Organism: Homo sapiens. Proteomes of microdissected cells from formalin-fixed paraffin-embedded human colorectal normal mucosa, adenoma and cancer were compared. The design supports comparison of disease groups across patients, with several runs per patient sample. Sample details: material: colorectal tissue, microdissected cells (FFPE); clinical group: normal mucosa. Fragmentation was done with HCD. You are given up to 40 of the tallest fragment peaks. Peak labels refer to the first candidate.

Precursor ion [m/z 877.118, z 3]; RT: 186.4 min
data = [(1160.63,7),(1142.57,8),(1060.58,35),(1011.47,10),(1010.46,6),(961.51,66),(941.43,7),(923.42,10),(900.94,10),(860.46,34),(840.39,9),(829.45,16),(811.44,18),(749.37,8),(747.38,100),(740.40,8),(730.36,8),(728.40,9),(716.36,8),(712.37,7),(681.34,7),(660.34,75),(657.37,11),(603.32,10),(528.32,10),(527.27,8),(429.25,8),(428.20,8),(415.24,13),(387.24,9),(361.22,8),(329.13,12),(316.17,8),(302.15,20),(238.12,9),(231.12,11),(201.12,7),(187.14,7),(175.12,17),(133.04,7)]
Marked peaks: 175.12 y1, 361.22 y3, 603.32 y5, 660.34 y6, 747.38 y7, 860.46 y8, 961.51 y9, 1060.58 y10, 231.12 b2, 302.15 b3, 415.24 b4, 528.32 b5, 657.37 b6, 728.40 b7, 829.45 b8, 811.44 b8-H2O, 387.24 a4, 201.12 internal VT, 316.17 internal MAL, 329.13 internal PAC(cam), 428.20 internal PAC(cam)V, 429.25 internal MALL, 527.27 internal PAC(cam)VV, 133.04 imm C(cam)
Peptide matches:
* VMALLEATPDTPAC(cam)VVTLSGNQSVR 99%
Modified residues: carbamidomethylation on C14
Formula: C111H189N31O38S2
Share of listed intensity explained: 80%
Protein match: ATP-dependent 6-phosphofructokinase, liver type (PFKL, P17858)
Position in protein: 321-345
Observed mass: 2628.332 Da
Order taken from the database: V1-M2, P9-V15, N21-Q22, S23-V24